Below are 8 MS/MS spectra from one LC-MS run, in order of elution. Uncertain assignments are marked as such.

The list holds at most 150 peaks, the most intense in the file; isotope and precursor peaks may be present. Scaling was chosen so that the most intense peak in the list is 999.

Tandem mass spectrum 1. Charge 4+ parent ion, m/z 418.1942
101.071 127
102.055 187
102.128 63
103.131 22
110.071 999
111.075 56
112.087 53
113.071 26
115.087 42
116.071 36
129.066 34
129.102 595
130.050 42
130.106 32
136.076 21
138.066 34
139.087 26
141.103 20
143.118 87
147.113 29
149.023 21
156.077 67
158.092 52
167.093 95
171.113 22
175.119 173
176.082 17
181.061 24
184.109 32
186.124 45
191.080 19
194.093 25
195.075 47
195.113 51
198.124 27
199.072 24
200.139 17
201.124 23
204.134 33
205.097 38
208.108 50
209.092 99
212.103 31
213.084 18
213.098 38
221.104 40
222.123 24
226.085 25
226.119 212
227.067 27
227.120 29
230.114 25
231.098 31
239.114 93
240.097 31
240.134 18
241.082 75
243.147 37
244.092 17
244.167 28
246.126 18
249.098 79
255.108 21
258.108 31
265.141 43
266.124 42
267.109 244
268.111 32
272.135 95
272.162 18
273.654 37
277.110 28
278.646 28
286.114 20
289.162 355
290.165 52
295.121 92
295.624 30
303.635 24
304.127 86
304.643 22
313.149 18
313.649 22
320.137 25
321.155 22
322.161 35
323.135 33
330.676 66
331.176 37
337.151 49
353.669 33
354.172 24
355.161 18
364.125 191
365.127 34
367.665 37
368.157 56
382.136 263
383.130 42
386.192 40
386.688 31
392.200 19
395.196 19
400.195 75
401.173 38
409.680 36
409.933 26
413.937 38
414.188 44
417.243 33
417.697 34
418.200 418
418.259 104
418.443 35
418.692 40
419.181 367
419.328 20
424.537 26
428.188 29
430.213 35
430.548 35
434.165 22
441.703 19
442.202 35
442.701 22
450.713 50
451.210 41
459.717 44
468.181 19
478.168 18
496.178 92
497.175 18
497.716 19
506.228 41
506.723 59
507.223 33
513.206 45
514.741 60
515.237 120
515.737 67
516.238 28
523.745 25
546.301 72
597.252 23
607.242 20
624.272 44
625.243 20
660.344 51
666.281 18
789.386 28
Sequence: HEDNKQEENKENR
Assignment confidence: almost certain, 99%
Other possibilities: none in contention
PTMs: none | Elemental formula: C65H104N24O28 | Calculated mass: 1668.7452 Da | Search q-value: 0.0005 | Protein: Filaggrin (FLG, P20930) | Observed mass: 1668.748 Da
Annotated peaks: 101.07 imm Q, 102.06 imm E, 110.07 imm H, 111.08 imm H 13C, 112.09 imm R-NH3, 158.09 y1-NH3, 175.12 y1, 230.11 int. QE-CO, 239.11 a2, 240.10 int. QE-H2O, 243.15 int. NK, 244.09 int. EN, 249.10 b2-H2O, 258.11 int. QE, 265.14 y4-NH3++, 267.11 b2, 268.11 b2 13C, 272.14 y2-NH3, 273.65 y4++, 289.16 y2, 290.17 y2 13C, 303.64 b5-H2O++, 304.13 b5-NH3++, 322.16 y5-NH3++, 330.68 y5++, 331.18 y5++ 13C, 364.13 b3-H2O, 365.13 b3-H2O 13C, 367.67 b6-H2O++, 368.16 b6-NH3++, 382.14 b3, 386.19 y6-H2O++, 392.20 y9+++, 395.20 y6++, 400.20 y3-H2O, 413.94 precursor-NH3++++, 414.19 precursor-NH3++++ 13C, 430.21 y10+++, 430.55 y10+++ 13C, 450.71 y7-H2O++, 451.21 y7-H2O++ 13C, 459.72 y7++, 468.18 a4, 478.17 b4-H2O, 496.18 b4, 514.74 y8-H2O++, 515.24 y8-NH3++, 515.74 y8-NH3++ 13C, 516.24 y8-NH3++ 13C2, 523.75 y8++, 546.30 y4, 607.24 b5-NH3, 624.27 b5, 660.34 y5, 789.39 y6

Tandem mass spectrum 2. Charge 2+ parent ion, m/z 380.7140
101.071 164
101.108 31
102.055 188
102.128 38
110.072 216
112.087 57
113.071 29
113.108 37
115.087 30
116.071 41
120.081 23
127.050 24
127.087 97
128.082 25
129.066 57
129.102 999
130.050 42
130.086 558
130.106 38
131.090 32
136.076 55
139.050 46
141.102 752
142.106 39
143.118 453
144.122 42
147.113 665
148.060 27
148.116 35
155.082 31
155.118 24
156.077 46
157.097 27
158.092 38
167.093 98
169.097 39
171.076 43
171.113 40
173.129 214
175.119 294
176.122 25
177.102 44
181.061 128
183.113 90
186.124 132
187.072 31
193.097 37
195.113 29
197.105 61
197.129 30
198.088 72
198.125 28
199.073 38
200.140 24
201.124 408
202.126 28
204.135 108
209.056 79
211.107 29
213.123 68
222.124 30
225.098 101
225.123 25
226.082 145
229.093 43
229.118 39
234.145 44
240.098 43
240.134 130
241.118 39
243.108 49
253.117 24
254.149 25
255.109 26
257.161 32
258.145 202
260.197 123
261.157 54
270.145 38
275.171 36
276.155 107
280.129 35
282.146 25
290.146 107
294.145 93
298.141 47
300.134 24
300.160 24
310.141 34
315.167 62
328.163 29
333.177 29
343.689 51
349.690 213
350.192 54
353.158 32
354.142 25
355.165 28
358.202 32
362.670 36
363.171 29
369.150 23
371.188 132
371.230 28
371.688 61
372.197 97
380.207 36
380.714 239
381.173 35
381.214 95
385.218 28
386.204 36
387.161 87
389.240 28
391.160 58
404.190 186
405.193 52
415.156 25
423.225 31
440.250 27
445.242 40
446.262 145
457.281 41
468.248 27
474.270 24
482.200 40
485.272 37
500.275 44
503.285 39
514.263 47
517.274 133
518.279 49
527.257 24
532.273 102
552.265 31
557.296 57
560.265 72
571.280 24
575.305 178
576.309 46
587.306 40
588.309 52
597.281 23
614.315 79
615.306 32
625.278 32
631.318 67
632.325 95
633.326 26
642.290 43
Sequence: EKGLEGK
Assignment confidence: about even, 55%
Other possibilities: something else (about even, 45%)
Observed mass: 759.413 Da
Annotated peaks: 101.11 imm K, 102.06 a1, 129.10 y1-H2O, 130.09 y1-NH3, 130.11 y1-H2O 13C, 131.09 y1-NH3 13C, 147.11 y1, 148.12 y1 13C, 186.12 y2-H2O, 204.14 y2, 240.13 b2-H2O, 241.12 b2-NH3, 258.15 b2, 270.15 b5-H2O++, 298.14 b3-NH3, 315.17 b3, 333.18 y3, 372.20 precursor-NH3++, 380.71 precursor++, 381.21 precursor++ 13C, 446.26 y4, 485.27 y5-H2O, 503.29 y5, 557.30 b5, 614.32 b6

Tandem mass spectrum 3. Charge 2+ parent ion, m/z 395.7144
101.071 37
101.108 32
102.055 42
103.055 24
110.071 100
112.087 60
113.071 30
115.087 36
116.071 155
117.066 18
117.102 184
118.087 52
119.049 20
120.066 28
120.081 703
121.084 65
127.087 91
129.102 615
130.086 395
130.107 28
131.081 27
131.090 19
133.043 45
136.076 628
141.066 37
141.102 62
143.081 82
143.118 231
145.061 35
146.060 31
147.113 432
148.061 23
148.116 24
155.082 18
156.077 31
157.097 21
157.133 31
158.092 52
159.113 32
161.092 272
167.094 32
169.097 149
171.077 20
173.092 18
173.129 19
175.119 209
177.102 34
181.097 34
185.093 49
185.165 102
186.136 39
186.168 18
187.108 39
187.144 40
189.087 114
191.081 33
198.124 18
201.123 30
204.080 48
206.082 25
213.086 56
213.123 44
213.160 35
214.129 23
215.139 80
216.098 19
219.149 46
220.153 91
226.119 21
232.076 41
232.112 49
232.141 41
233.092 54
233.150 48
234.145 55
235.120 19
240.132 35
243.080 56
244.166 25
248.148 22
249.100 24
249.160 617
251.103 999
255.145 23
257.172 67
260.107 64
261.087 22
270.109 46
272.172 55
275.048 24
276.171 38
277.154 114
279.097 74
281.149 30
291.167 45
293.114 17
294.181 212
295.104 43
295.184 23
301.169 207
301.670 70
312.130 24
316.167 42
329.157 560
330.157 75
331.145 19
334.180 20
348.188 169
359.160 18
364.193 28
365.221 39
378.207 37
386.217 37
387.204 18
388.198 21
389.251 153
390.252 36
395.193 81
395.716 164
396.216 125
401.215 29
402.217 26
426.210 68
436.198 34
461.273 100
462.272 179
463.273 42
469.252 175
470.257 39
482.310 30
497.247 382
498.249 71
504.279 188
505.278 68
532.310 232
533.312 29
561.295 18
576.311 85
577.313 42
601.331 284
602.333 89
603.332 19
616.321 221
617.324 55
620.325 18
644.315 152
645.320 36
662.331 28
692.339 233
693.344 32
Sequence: RGDPAFK
Assignment confidence: highly likely, 85%
Other possibilities: something else (less likely, 15%)
PTMs: none | Elemental formula: C35H55N11O10 | Calculated mass: 789.4133 Da | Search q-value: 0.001 | Protein: TOMM20-like protein 1 (TOMM20L, Q6UXN7) | Observed mass: 789.414 Da
Annotated peaks: 101.11 imm K, 112.09 imm R-NH3, 120.08 imm F, 121.08 imm F 13C, 129.10 y1-H2O, 130.09 y1-NH3, 130.11 y1-H2O 13C, 131.09 y1-NH3 13C, 147.11 y1, 148.12 y1 13C, 186.14 a2, 214.13 b2, 270.11 int. GDP, 276.17 y2-H2O, 277.15 y2-NH3, 294.18 y2, 295.18 y2 13C, 312.13 b3-NH3, 316.17 int. PAF, 329.16 b3, 330.16 b3 13C, 348.19 y3-NH3, 365.22 y3, 387.20 precursor-NH3++, 395.72 precursor++, 396.22 precursor++ 13C, 426.21 b4, 462.27 y4, 463.27 y4 13C, 469.25 a5, 470.26 a5 13C, 497.25 b5, 498.25 b5 13C, 616.32 a6, 617.32 a6 13C, 644.32 b6, 645.32 b6 13C

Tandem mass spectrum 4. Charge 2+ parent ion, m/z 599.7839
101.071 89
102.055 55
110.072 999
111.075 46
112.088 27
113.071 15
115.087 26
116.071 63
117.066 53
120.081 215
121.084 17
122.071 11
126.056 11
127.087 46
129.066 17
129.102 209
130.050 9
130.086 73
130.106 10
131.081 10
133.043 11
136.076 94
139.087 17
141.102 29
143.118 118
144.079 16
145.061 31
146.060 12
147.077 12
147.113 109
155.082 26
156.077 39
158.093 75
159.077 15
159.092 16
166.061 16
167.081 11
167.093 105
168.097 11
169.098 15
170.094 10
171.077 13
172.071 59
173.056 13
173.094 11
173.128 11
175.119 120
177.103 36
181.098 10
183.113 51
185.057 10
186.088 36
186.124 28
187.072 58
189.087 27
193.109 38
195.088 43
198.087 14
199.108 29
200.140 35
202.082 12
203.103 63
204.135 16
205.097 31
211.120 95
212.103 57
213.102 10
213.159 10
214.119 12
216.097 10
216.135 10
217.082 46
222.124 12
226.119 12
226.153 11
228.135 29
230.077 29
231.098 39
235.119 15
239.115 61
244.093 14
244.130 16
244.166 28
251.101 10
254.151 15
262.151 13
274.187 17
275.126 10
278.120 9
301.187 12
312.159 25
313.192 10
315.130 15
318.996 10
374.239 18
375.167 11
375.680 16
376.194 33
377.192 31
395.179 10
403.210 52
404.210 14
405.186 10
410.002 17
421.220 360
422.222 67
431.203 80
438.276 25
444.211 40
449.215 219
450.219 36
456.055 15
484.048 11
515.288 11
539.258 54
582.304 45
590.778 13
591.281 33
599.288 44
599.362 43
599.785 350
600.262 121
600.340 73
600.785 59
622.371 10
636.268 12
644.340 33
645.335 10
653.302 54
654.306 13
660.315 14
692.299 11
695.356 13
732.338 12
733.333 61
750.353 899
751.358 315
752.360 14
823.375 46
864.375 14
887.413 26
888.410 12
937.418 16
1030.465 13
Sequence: [Gln->pyro-Glu]-QVTHPNYNSR
Assignment confidence: almost certain, 99%
Other possibilities: none in contention
PTMs: cyclisation to pyroglutamate on the N-terminus | Elemental formula: C51H75N17O17 | Calculated mass: 1197.5527 Da | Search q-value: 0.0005 | Protein: Kallikrein-14 (KLK14, Q9P0G3) | Observed mass: 1197.553 Da
Annotated peaks: 101.07 imm Q, 110.07 imm H, 111.08 imm H 13C, 112.09 imm R-NH3, 136.08 imm Y, 158.09 y1-NH3, 175.12 y1, 183.11 a2, 202.08 int. NS, 211.12 int. TH-CO, 212.10 int. PN, 235.12 int. HP, 239.12 int. TH, 262.15 y2, 312.16 b3, 375.17 int. PNY, 375.68 y6++, 376.19 y3, 421.22 a4, 422.22 a4 13C, 431.20 b4-H2O, 444.21 y7++, 449.22 b4, 450.22 b4 13C, 539.26 y4, 590.78 precursor-H2O++, 599.79 precursor++, 653.30 y5, 654.31 y5 13C, 660.32 b6, 732.34 y6-H2O, 733.33 y6-NH3, 750.35 y6, 751.36 y6 13C, 752.36 y6 13C2, 823.38 b7, 887.41 y7, 888.41 y7 13C, 937.42 b8

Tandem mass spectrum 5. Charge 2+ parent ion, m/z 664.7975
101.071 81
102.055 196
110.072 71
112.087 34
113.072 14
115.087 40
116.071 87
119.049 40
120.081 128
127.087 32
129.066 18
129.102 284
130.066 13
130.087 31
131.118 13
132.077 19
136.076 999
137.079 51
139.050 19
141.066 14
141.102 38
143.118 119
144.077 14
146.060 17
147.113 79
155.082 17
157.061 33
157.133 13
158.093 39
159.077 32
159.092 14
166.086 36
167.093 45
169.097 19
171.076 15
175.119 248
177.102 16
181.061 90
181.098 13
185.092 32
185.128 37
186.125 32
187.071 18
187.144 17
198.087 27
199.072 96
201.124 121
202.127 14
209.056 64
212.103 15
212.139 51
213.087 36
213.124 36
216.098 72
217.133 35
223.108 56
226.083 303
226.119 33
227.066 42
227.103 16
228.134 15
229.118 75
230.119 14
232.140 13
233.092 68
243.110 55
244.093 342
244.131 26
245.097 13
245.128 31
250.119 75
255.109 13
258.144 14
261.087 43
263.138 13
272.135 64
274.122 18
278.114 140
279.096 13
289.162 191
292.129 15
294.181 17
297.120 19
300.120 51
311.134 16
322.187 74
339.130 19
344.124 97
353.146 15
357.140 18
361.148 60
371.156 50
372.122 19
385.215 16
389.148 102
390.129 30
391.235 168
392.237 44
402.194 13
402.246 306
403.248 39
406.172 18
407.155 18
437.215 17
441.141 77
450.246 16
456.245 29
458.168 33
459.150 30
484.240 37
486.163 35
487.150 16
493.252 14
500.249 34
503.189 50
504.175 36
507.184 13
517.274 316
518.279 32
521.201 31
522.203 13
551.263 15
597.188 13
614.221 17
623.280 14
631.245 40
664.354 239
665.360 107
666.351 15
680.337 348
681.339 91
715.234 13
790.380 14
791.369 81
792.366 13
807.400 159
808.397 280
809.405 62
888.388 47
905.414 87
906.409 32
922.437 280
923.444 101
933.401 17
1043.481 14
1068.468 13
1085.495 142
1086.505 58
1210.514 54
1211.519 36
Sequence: ENYNQYDLNR
Assignment confidence: almost certain, 99%
Other possibilities: none in contention
PTMs: none | Elemental formula: C56H81N17O21 | Calculated mass: 1327.5793 Da | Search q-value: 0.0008 | Protein: Carboxypeptidase M (CPM, P14384) | Observed mass: 1327.580 Da
Annotated peaks: 101.07 imm Q, 102.06 a1, 112.09 imm R-NH3, 136.08 imm Y, 137.08 imm Y 13C, 158.09 y1-NH3, 175.12 y1, 201.12 int. DL-CO, 202.13 int. DL-CO 13C, 216.10 a2, 226.08 b2-H2O, 227.07 b2-NH3, 228.13 int. LN, 229.12 int. DL, 230.12 int. DL 13C, 243.11 int. NQ, 244.09 b2, 245.10 b2 13C, 250.12 int. NY-CO, 272.14 y2-NH3, 278.11 int. NY, 279.10 int. YD, 289.16 y2, 292.13 int. QY, 389.15 b3-H2O, 390.13 b3-NH3, 402.25 y3, 403.25 y3 13C, 406.17 int. YNQ, 407.16 b3, 500.25 y4-NH3, 503.19 b4-H2O, 504.18 b4-NH3, 517.27 y4, 518.28 y4 13C, 521.20 b4, 522.20 b4 13C, 631.25 b5-H2O, 680.34 y5, 681.34 y5 13C, 790.38 y6-H2O, 791.37 y6-NH3, 792.37 y6-NH3 13C, 808.40 y6, 809.41 y6 13C, 905.41 y7-NH3, 906.41 y7-NH3 13C, 922.44 y7, 923.44 y7 13C, 1068.47 y8-NH3, 1085.50 y8, 1086.51 y8 13C

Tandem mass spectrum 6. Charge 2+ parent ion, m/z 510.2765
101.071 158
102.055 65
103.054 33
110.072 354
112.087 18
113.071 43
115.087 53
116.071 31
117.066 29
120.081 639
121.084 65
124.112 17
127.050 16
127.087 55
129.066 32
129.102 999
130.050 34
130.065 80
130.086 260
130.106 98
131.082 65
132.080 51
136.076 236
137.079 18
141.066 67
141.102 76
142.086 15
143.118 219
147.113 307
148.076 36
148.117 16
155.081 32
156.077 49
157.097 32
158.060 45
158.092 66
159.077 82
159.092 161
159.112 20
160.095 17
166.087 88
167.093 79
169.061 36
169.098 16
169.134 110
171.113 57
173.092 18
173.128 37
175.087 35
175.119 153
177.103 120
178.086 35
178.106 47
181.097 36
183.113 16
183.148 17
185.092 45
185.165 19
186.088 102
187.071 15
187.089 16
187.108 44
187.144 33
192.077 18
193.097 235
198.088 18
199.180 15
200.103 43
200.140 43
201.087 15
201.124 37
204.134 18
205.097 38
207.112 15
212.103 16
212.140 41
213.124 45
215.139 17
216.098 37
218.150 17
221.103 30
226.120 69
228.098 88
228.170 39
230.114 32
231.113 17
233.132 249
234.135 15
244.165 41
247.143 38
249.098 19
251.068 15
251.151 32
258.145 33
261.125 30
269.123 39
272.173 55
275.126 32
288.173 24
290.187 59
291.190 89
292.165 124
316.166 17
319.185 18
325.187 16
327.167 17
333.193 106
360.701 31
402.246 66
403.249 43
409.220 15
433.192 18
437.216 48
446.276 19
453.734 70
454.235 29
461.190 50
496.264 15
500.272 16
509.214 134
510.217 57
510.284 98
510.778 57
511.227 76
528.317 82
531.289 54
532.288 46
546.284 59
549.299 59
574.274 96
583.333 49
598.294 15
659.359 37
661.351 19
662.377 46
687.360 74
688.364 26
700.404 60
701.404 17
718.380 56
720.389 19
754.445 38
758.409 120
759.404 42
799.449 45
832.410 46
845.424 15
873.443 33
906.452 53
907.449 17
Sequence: LGEHHLWK
Assignment confidence: almost certain, 99%
Other possibilities: none in contention
PTMs: none | Elemental formula: C48H70N14O11 | Calculated mass: 1018.5348 Da | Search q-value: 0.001 | Protein: Kallikrein-9 (KLK9, Q9UKQ9) | Observed mass: 1018.538 Da
Annotated peaks: 102.06 imm E, 110.07 imm H, 129.10 y1-H2O, 130.09 y1-NH3, 143.12 a2, 147.11 y1, 148.12 y1 13C, 159.09 imm W, 160.10 imm W 13C, 171.11 b2, 292.17 y4++, 316.17 y2-NH3, 333.19 y2, 360.70 y5++, 409.22 a4, 437.22 b4, 446.28 y3, 453.73 y7++, 454.24 y7++ 13C, 461.19 int. GEHH, 574.27 b5, 583.33 y4, 659.36 a6, 687.36 b6, 688.36 b6 13C, 720.39 y5, 832.41 y6-NH3, 873.44 b7, 906.45 y7, 907.45 y7 13C

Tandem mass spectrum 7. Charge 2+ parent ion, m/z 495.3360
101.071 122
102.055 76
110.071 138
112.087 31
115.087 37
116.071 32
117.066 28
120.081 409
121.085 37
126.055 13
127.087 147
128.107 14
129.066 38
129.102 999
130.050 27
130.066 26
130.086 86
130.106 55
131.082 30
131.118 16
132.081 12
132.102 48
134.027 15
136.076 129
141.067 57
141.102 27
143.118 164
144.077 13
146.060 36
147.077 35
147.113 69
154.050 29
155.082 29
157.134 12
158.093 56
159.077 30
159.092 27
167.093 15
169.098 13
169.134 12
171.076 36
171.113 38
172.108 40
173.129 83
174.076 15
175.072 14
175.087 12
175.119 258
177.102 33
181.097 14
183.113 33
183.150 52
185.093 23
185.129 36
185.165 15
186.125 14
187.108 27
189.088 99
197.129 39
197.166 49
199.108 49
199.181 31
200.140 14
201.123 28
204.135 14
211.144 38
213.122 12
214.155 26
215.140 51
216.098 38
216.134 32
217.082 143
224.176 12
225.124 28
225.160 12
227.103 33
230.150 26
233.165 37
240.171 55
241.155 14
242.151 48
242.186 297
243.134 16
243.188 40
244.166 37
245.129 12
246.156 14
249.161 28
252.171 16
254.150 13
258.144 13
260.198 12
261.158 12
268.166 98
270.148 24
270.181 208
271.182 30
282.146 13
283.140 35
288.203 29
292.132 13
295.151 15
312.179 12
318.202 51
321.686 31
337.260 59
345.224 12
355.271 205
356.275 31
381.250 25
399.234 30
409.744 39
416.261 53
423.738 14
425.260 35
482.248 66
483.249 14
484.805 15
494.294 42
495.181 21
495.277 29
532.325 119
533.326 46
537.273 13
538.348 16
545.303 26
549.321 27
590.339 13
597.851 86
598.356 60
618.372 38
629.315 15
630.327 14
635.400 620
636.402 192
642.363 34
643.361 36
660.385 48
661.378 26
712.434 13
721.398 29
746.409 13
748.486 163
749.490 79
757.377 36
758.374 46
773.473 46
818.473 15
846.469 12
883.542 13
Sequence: LKIPLIHR
Assignment confidence: highly likely, 95%
Other possibilities: none in contention
PTMs: none | Elemental formula: C47H84N14O9 | Calculated mass: 988.6546 Da | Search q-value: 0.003 | Protein: Lysosomal acid glucosylceramidase (GBA1, P04062) | Observed mass: 988.657 Da
Annotated peaks: 110.07 imm H, 112.09 imm R-NH3, 158.09 y1-NH3, 175.12 y1, 224.18 b2-H2O, 225.16 b2-NH3, 242.19 b2, 243.19 b2 13C, 295.15 y2-NH3, 312.18 y2, 318.20 y5++, 337.26 b3-H2O, 355.27 b3, 356.28 b3 13C, 425.26 y3, 538.35 y4, 618.37 y5-NH3, 635.40 y5, 636.40 y5 13C, 748.49 y6, 749.49 y6 13C

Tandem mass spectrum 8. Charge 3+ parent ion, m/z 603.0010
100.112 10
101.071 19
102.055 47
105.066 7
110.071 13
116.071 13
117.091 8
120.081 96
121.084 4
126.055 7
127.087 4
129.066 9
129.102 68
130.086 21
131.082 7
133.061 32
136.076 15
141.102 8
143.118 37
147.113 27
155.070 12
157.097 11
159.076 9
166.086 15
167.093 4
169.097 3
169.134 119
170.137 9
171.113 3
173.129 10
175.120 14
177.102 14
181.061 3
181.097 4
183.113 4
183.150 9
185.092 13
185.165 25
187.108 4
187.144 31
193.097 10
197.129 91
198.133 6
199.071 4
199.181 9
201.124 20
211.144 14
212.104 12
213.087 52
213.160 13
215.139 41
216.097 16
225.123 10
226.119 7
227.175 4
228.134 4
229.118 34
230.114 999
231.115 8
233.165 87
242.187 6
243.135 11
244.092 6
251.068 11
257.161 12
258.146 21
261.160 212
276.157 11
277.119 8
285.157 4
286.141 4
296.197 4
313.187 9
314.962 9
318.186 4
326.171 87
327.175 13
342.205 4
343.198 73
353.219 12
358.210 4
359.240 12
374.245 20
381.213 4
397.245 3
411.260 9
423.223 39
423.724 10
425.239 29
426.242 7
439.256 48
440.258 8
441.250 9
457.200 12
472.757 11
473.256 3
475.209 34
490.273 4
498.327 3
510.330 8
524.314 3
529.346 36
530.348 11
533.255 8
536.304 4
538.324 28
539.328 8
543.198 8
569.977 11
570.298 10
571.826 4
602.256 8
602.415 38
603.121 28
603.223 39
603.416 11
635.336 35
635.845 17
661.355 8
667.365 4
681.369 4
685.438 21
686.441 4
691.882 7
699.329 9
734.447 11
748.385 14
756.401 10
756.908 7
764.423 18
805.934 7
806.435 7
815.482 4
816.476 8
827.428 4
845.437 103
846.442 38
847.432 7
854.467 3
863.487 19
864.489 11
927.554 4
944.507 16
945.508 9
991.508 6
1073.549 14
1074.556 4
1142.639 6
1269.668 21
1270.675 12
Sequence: VPVELPVEVPSKQEEK
Assignment confidence: almost certain, 99%
Other possibilities: none in contention
PTMs: none | Elemental formula: C81H135N19O27 | Calculated mass: 1805.9775 Da | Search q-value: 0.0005 | Protein: Involucrin (IVL, P07476) | Observed mass: 1805.981 Da
Annotated peaks: 101.07 imm Q, 102.06 imm E, 129.10 y1-H2O, 130.09 y1-NH3, 147.11 y1, 169.13 a2, 170.14 a2 13C, 197.13 b2, 198.13 b2 13C, 258.15 y2-H2O, 276.16 y2, 296.20 b3, 313.19 int. PSK, 326.17 int. PVE, 327.18 int. PVE 13C, 342.21 int. VEL, 397.25 a4, 423.22 y7++, 423.72 y7++ 13C, 425.24 b4, 426.24 b4 13C, 439.26 int. PVEL, 440.26 int. PVEL 13C, 441.25 int. PSKQ, 472.76 y8++, 473.26 y8++ 13C, 510.33 a5, 533.26 y4, 536.30 int. PVELP, 538.32 b5, 539.33 b5 13C, 569.98 y15+++, 635.34 y11++, 661.36 y5, 691.88 y12++, 699.33 int. PSKQEE, 734.45 b7, 748.39 y6, 756.40 y13++, 756.91 y13++ 13C, 805.93 y14++, 806.44 y14++ 13C, 827.43 y7-H2O, 845.44 y7, 846.44 y7 13C, 854.47 y15++, 863.49 b8, 864.49 b8 13C, 944.51 y8, 945.51 y8 13C, 1073.55 y9, 1074.56 y9 13C, 1269.67 y11, 1270.68 y11 13C

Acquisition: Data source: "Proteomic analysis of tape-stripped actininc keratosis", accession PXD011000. Sample source (organism): Homo sapiens. The study evaluates tape stripping of the stratum corneum as a non-invasive way to profile the skin proteome in actinic keratosis. Tape strips from lesional and normal skin of five patients were analysed by label-free LC-MS/MS, each in two technical replicate injections. Experimental condition: material: skin stratum corneum (tape strip); clinical group: actinic keratosis lesion. Proteins were subjected to digestion with trypsin. Precursors were fragmented using HCD; instrument: Q Exactive.